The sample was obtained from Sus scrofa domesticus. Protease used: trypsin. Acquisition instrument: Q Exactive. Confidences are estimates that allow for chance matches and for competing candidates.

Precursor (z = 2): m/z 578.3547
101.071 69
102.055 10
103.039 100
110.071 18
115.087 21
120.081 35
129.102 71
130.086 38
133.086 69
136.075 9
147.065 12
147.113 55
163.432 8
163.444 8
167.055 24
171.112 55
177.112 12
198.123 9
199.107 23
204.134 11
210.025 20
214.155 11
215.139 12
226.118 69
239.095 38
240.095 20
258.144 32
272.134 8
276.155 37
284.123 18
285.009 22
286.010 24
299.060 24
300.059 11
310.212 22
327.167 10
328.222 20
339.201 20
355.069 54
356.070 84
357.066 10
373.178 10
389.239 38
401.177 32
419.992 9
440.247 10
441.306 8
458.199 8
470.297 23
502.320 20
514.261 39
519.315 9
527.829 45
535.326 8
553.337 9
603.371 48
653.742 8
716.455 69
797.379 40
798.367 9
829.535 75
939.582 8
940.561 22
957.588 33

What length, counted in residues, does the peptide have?
A total of 10 residues.

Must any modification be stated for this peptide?
No.

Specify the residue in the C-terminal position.
K (lysine).

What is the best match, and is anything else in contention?
TPQIITILEK
How sure: 99%
Lower-ranked matches: none close

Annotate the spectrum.
- Imm-Q, 101.07
- Imm-E, 102.06
- y1-H2O, 129.10
- y1-NH3, 130.09
- y1, 147.11
- a2, 171.11
- b2, 199.11
- y2-H2O, 258.14
- y2, 276.16
- IIT-H2O internal, 310.21
- b3, 327.17
- IIT internal, 328.22
- PQI internal, 339.20
- y3, 389.24
- b4, 440.25
- IITI internal, 441.31
- y8-H2O^2+, 470.30
- y4, 502.32
- y9-NH3^2+, 519.32
- y9^2+, 527.83
- b5-H2O, 535.33
- b5, 553.34
- y5, 603.37
- y6, 716.46
- y7, 829.54
- y8-H2O, 939.58
- y8-NH3, 940.56
- y8, 957.59

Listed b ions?
b2, b3, b4 and b5.

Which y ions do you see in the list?
y1, y2, y3, y4, y5, y6, y7, y8 and y9.

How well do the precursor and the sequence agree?
A theoretical m/z of 578.3528 puts the error at +3.3 ppm.

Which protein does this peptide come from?
Alpha-2-macroglobulin (A2M, A0A8D1JCS4), residues 283 to 292; the same sequence is also encoded elsewhere (other genes: 12).